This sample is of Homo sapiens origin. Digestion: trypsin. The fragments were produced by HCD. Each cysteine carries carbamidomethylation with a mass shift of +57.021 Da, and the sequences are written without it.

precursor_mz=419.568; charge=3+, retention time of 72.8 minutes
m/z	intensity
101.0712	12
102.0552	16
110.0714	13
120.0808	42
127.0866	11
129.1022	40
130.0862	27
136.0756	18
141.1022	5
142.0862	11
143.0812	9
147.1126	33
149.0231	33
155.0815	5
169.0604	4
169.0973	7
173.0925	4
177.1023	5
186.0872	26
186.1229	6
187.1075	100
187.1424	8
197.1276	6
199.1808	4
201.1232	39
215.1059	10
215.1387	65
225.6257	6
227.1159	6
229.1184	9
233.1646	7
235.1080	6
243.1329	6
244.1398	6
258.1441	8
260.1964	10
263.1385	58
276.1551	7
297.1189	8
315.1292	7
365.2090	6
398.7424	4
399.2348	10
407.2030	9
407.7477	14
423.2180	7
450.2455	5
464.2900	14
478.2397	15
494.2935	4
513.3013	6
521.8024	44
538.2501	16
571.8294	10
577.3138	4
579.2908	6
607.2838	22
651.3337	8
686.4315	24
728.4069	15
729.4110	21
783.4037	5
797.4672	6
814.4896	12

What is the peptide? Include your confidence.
{"DVDLQGVRNIK": 0.99}

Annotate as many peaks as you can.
[(101.0712, "imm(Q)"), (129.1022, "y1-H2O"), (130.0862, "y1-NH3"), (147.1126, "y1"), (187.1075, "a2"), (260.1964, "y2"), (399.2348, "y7-NH3^2"), (407.7477, "y7^2"), (464.2900, "y8^2"), (521.8024, "y9^2"), (686.4315, "y6"), (797.4672, "y7-NH3"), (814.4896, "y7")]

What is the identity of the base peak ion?
Identity of m/z 187.1075: a2 - the first 2 residues (DV), charge 1+, minus CO.